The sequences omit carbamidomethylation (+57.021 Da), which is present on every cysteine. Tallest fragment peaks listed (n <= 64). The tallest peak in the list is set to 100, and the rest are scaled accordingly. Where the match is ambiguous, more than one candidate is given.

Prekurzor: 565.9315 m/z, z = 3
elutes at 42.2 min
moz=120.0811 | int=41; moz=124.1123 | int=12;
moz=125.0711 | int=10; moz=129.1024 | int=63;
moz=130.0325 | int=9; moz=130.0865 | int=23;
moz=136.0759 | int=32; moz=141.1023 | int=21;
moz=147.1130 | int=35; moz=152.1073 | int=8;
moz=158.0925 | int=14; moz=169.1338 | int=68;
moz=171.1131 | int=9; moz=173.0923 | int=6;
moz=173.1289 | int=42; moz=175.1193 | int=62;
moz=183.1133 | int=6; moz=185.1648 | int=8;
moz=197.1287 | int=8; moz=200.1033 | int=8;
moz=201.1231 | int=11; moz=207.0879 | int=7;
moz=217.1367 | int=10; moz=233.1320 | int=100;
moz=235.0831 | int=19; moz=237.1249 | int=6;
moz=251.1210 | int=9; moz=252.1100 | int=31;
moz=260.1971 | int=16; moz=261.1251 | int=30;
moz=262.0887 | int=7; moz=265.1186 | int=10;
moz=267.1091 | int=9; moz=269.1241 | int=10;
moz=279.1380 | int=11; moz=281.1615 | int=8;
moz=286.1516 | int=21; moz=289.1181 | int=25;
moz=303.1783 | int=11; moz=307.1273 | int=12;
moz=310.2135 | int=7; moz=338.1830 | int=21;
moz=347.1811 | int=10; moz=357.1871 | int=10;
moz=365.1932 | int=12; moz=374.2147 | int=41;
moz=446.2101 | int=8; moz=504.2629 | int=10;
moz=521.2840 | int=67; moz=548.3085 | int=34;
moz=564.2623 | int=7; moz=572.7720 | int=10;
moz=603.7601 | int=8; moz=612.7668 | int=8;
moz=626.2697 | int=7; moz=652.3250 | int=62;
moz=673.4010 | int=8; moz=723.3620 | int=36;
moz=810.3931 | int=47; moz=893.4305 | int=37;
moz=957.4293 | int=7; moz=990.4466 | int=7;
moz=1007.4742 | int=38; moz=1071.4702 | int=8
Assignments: y1 +R at 175.1193; y2 +Q at 303.1783; y4 +FA at 521.2840; y5 +M at 652.3250; y6 +A at 723.3620; y7 +S at 810.3931; y8 +M(ox) at 957.4293; y9 +N at 1071.4702; b2 +M(ox)I at 261.1251; b3 +I at 374.2147; y1-NH3 at 158.0925; y2-NH3 at 286.1516; y3-NH3 at 357.1871; y4-NH3 at 504.2629; y8-CH4SO at 893.4305; y9-CH4SO at 1007.4742; b2-CH4SO at 197.1287; b3-CH4SO at 310.2135; a2 at 233.1320; int(AQ) at 200.1033; int(NH) at 252.1100; int(INH) at 365.1932; F immonium at 120.0811
Proposed sequence: M(ox)IINHNM(ox)SAMFAQR 99%
Chemical formula: C70H114N22O21S3; Calculated mass: 1694.7691 Da; Error: +2.1 ppm; Intensity explained: 52%; Bond coverage: 10 of 13; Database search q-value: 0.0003; Observed mass: 1694.773 Da; Order taken from the database: M1-I2, N4-H5, F11-A12

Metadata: Biological source: Treponema denticola ATCC 35405. Recorded for this sample: strain: ATCC 35405. The peptides result from digestion with trypsin. Mass spectrometer Q Exactive, fragmentation HCD.